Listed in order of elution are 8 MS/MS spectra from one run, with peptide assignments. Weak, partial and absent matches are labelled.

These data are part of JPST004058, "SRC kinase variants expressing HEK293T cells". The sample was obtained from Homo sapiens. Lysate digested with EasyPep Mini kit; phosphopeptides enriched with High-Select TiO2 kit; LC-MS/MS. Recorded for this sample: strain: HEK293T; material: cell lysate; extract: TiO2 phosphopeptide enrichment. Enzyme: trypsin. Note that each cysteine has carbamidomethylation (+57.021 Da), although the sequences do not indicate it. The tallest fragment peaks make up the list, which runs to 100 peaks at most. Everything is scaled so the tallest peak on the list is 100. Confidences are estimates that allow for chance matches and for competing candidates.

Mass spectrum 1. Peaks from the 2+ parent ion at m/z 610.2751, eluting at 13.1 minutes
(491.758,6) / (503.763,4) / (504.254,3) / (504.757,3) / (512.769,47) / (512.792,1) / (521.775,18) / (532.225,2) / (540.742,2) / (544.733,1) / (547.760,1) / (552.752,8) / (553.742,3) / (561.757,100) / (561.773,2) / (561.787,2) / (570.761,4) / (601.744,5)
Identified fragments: none
Sequence: none found

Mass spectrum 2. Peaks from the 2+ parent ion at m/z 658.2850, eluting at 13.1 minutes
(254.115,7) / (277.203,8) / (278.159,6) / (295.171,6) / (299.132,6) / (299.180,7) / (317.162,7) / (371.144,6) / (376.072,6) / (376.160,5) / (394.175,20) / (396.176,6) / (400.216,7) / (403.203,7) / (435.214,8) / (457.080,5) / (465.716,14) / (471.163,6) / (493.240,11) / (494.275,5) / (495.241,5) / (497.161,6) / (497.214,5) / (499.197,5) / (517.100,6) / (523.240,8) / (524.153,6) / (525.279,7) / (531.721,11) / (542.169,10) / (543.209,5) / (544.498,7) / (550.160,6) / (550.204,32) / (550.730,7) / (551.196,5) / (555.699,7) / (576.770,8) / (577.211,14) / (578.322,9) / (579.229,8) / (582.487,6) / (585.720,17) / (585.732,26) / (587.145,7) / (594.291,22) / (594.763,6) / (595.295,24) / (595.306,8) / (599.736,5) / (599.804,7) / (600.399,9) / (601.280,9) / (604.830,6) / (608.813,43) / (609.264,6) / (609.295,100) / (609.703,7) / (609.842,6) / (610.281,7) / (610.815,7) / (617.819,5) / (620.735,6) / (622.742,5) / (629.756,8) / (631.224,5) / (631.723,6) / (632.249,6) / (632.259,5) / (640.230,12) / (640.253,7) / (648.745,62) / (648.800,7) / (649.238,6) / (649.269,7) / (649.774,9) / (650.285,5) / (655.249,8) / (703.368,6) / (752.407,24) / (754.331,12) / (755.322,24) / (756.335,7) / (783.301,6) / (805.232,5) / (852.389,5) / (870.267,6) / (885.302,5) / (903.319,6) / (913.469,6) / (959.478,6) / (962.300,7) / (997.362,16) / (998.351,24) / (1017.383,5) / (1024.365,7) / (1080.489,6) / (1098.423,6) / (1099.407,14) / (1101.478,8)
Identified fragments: none
Sequence: no reliable match

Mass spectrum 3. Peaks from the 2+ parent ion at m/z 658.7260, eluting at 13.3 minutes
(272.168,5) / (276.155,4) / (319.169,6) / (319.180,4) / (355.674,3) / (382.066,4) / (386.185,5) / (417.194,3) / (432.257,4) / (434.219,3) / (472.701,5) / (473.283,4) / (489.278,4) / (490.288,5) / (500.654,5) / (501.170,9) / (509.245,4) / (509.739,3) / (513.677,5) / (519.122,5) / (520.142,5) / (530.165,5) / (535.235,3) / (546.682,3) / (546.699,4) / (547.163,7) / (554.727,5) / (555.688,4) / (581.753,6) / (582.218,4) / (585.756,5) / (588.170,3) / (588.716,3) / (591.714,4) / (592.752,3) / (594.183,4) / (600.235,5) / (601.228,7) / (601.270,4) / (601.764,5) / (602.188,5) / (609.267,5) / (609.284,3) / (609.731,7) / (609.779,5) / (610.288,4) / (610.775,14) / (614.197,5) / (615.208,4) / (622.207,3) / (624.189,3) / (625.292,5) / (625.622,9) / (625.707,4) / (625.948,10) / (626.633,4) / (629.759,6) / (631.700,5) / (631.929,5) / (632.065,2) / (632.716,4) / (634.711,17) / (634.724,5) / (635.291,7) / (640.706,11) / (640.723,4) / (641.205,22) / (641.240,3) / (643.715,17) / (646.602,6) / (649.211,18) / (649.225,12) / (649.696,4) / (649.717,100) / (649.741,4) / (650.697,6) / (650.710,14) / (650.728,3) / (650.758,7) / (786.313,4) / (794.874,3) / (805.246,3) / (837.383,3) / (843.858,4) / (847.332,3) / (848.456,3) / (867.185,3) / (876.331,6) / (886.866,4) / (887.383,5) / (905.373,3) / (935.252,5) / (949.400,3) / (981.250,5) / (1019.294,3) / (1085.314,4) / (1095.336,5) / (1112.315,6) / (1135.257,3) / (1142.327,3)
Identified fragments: none
Sequence: none found

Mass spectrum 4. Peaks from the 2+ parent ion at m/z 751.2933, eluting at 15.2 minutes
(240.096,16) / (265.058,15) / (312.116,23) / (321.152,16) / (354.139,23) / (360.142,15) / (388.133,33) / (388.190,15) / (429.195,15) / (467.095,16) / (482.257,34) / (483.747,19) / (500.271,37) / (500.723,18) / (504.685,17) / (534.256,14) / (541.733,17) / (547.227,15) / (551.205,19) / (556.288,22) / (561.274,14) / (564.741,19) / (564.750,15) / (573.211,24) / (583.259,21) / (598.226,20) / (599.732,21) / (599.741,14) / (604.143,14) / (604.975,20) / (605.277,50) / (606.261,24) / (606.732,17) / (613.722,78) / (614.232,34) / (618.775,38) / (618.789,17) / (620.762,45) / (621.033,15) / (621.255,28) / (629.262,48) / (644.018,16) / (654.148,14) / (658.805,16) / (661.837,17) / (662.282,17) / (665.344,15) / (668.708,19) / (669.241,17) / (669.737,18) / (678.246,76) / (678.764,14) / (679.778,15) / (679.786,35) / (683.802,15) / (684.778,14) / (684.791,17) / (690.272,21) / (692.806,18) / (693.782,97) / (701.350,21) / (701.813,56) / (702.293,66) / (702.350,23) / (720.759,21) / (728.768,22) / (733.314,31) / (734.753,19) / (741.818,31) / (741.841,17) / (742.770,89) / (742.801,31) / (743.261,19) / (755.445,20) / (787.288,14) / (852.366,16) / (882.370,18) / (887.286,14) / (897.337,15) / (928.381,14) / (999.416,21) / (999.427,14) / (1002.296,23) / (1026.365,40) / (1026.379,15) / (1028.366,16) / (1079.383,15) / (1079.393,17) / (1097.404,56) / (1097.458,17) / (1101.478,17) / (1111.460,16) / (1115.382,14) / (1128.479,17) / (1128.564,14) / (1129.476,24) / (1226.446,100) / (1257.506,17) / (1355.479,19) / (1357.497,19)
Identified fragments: none
Sequence: no confident match

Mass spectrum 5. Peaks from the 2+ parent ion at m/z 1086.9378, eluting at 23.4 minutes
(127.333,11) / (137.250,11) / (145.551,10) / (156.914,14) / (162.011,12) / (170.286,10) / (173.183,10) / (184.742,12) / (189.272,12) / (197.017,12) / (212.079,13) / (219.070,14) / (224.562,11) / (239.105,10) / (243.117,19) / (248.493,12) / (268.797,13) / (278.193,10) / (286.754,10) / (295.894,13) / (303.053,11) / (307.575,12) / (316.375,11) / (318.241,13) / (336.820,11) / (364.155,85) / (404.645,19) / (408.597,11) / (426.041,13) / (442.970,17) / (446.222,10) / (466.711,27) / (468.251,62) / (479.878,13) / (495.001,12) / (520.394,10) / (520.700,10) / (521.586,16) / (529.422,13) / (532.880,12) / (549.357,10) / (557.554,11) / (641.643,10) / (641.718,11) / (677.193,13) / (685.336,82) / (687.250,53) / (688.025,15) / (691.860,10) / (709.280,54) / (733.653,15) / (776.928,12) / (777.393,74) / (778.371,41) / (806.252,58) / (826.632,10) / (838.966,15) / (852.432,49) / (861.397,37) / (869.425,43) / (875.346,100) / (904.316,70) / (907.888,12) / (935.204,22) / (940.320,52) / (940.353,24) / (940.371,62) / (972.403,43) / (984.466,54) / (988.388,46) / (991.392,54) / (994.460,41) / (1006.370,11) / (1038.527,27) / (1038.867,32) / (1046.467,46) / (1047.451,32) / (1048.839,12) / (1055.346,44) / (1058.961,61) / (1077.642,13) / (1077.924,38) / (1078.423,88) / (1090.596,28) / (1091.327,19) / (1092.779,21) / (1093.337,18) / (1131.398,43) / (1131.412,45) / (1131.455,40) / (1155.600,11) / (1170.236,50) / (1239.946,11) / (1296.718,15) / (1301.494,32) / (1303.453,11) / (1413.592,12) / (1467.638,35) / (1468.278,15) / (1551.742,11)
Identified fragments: none
Sequence: none found

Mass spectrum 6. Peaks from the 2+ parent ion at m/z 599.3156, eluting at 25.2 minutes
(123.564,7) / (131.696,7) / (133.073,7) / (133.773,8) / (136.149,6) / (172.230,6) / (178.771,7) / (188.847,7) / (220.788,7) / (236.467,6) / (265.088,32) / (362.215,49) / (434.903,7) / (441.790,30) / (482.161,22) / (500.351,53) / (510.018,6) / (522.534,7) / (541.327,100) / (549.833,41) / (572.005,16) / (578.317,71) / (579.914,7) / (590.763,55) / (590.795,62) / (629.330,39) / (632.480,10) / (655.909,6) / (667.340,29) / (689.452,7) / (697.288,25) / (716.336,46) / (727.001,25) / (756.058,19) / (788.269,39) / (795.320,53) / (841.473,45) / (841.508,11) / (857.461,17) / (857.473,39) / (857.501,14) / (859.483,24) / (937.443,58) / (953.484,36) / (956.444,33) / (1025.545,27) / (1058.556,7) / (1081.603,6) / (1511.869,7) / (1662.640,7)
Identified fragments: none
Sequence: not identified

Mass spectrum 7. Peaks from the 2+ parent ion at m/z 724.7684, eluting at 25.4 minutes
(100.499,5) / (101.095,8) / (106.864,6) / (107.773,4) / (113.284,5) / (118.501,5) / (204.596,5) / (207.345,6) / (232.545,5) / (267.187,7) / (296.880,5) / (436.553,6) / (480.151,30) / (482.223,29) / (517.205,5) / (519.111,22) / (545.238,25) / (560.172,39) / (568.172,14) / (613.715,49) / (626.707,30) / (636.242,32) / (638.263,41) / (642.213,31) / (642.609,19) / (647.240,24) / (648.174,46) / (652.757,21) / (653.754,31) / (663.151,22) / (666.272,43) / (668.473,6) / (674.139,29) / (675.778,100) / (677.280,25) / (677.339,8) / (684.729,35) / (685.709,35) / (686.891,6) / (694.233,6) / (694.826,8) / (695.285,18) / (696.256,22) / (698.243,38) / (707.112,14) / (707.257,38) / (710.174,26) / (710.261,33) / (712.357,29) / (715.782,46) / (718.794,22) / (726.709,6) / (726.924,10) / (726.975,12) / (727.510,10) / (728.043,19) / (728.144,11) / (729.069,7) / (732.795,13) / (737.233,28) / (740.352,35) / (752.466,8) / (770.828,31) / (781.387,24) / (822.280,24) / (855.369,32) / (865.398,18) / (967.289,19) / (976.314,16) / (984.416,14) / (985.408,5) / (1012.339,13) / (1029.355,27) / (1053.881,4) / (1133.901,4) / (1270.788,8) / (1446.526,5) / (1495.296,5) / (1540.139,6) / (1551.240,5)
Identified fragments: none
Sequence: unidentified

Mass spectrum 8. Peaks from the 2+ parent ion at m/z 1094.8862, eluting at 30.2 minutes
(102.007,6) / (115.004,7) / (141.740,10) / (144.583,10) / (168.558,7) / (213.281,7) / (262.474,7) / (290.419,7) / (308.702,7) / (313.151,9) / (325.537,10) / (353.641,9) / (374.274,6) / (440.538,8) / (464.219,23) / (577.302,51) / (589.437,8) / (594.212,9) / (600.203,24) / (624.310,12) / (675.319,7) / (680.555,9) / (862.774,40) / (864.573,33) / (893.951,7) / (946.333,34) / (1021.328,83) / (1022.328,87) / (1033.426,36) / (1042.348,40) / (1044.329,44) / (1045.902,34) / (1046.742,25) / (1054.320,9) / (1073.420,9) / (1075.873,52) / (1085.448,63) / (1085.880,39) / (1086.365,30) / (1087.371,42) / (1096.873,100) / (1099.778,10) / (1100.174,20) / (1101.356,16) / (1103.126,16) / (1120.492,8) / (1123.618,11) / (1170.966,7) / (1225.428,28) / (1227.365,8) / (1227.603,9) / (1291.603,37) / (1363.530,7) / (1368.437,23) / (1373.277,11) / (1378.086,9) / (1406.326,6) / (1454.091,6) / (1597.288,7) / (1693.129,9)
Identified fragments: none
Sequence: no peptide assigned